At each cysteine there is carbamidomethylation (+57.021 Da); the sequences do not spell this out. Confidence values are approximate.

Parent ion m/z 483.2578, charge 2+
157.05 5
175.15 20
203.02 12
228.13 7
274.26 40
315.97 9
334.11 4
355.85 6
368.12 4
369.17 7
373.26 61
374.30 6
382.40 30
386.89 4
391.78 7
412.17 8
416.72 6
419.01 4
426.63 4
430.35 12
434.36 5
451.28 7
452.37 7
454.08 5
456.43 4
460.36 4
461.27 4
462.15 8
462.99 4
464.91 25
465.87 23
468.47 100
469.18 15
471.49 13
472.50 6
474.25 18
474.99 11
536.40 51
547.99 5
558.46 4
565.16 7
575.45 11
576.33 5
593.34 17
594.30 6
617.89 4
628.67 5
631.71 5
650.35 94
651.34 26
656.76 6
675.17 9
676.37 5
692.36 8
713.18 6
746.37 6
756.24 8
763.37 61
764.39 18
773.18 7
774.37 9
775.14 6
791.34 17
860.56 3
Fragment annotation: y1-H2O at 157.05; y1 or a2 at 175.15; b2 at 203.02; y2 at 274.26; b3 at 315.97; y3 at 373.26; y3 iso1 at 374.30; y6^2+ at 382.40; b4-H2O at 412.17; b4 at 430.35; p-H2O^2+ at 474.25; y4 at 536.40; b5 at 593.34; b5 iso1 at 594.30; y5 at 650.35; y5 iso1 at 651.34; b6-NH3 at 675.17; b6-NH3 iso1 at 676.37; b6 at 692.36; y6-NH3 at 746.37; y6 at 763.37; y6 iso1 at 764.39; b7-NH3 at 774.37; b7 at 791.34; y7-H2O at 860.56
Candidate sequences:
1) SDINYVVR: 99%
Modifications: none
Molecular formula: C42H68N12O14
Bond coverage: 6 of 7
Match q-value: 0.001
Order not fixed by the main ion series: S1-D2

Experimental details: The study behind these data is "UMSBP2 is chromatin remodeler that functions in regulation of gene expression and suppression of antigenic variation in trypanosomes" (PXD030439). Sample: Trypanosoma brucei. Digestion protease: trypsin. Precursors were fragmented using CID; instrument: LTQ Orbitrap. Fragment masses are of low resolution, good to about 0.5 m/z.